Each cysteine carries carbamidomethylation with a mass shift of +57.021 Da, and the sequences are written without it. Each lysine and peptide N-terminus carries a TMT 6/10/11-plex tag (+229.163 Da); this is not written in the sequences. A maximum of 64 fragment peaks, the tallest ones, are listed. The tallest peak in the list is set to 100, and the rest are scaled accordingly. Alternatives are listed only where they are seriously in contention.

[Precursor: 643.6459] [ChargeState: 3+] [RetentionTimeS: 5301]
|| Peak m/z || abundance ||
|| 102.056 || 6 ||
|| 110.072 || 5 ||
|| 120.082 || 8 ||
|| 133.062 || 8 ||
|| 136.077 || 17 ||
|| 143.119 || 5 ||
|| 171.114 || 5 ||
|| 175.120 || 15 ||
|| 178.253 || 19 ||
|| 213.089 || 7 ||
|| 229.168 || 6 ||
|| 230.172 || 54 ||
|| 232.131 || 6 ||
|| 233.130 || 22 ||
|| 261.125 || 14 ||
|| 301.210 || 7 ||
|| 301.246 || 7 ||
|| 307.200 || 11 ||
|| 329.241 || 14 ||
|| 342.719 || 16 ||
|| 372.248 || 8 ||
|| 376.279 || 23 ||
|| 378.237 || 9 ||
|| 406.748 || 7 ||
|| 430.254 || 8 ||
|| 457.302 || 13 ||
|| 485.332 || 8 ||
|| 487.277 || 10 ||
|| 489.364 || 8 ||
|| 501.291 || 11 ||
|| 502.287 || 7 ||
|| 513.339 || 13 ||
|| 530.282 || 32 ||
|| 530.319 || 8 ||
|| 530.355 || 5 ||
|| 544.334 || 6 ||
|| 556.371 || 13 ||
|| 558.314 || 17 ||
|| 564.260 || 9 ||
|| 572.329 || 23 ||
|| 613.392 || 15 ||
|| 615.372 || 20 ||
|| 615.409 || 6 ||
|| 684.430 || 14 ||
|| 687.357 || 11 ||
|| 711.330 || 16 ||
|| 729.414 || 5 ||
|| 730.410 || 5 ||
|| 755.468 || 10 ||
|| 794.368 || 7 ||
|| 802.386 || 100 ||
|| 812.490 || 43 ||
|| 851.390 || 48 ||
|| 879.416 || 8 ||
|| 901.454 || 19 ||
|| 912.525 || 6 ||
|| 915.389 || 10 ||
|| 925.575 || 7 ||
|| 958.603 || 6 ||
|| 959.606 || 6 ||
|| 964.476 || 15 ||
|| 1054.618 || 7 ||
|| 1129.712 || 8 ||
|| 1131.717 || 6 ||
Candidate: AEGAEDVIGM[Oxidation]FCQTR
Assignment confidence: 0.99
PTMs: oxidation on M10; Monoisotopic mass: 1927.8971 Da; Precursor error: +9.7 ppm; Matched intensity: 42%; Cleavages seen: 11 of 14; Observed mass: 1927.916 Da
Labelled peaks: 802.386 = b6+ | 230.172 = intact tag | 851.390 = y7-CH4SO+ | 901.454 = b7+ | 558.314 = b4+ | 711.330 = y5+ | 175.120 = y1+ | 964.476 = y8-CH4SO+ | 687.357 = b5+ | 487.277 = b3+ | 915.389 = y7+ | 564.260 = y4+ | 430.254 = b2+ | 120.082 = F immonium | 530.319 = a4+ | 301.210 = b1+ | 794.368 = y6-CH4SO+ | 102.056 = E immonium

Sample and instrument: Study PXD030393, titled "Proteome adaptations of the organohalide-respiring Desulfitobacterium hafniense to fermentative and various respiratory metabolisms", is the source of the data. Origin (species): Desulfitobacterium hafniense DCB-2. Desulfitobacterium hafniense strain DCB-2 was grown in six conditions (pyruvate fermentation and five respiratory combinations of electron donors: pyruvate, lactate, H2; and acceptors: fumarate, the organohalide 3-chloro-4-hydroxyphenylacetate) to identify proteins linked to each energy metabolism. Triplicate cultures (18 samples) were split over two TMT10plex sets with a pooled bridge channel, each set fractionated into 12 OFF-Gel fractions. Recorded for this sample: strain: DCB-2; material: cells; extract: OFF-Gel peptide fraction; fraction: 01. Enzymatic digestion was performed using trypsin. Measured on Orbitrap Fusion Lumos (HCD).